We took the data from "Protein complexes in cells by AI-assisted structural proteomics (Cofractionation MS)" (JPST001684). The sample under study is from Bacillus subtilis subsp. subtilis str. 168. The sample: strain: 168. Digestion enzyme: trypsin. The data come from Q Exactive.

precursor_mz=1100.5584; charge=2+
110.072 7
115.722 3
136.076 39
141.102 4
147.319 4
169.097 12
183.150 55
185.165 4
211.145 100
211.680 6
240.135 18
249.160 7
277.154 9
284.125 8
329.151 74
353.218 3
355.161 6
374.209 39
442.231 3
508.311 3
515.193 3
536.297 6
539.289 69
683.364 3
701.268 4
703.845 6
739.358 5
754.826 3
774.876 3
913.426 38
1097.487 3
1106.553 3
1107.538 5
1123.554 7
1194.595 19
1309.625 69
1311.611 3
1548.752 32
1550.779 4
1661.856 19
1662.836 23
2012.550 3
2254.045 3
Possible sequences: {"IVWHFDDPLADPAAIPLYF": "99%"}
Molecular formula: C109H150N22O27
Theoretical neutral mass: 2199.1041 Da
Precursor mass error: -0.8 ppm
Bond coverage: 12 of 18
Protein's organism: Bacillus subtilis
Precursor neutral mass: 2199.102 Da
Order taken from the database: I1-H4, P8-L9, Y18-F19
Annotated peaks: {"internal PL": 211.145, "y2": 329.151, "y4": 539.289, "b11": 1309.625, "internal PL-28": 183.150, "immonium Y": 136.076, "internal PLY": 374.209, "b7": 913.426, "b14": 1548.752, "b15": 1661.856, "b10": 1194.595, "internal PAA": 240.135, "internal PA": 169.097, "internal LY": 277.154, "internal ADP": 284.125, "immonium H": 110.072, "b9": 1123.554, "internal LY-28": 249.160, "b4": 536.297, "internal ADPA": 355.161, "b12^2+": 703.845, "b13^2+": 739.358, "a2": 185.165, "internal PA-28": 141.102, "b14^2+": 774.876, "b5": 683.364, "internal PAAI": 353.218, "y3": 442.231}